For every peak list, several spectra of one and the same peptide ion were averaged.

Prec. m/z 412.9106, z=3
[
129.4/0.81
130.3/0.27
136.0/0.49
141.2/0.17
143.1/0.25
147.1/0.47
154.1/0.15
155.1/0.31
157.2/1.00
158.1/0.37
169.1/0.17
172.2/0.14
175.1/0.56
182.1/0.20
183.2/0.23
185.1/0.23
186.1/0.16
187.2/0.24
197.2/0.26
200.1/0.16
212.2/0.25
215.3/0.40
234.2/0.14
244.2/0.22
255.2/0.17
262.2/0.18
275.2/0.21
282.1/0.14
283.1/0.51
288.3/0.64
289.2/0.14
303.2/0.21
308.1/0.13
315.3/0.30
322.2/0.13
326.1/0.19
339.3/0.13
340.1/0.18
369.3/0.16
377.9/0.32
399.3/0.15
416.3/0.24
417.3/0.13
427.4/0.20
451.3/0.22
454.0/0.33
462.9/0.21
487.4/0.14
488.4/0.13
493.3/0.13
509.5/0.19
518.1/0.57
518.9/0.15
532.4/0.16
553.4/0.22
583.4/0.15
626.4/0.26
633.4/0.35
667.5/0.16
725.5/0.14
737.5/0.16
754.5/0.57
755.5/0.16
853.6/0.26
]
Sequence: ALQAVSNHLRK
Assignment confidence: 0.99
Modifications: none; Elemental formula: C53H93N19O15; Residues the ladder does not order: none
Assigned peaks: 147.1 y1, 303.2 y2, 416.3 y3, 553.4 y4, 667.5 y5, 754.5 y6, 377.9 y6^2, 853.6 y7, 427.4 y7^2, 462.9 y8^2, 583.4 y10^2, 185.1 b2, 399.3 y3-17, 157.2 a2, 755.5 y6 iso1

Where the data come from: Origin (species): Zea mays. The technique used to fragment the peptides was HCD. Low-resolution MS/MS; allow 0.5 m/z on fragment masses.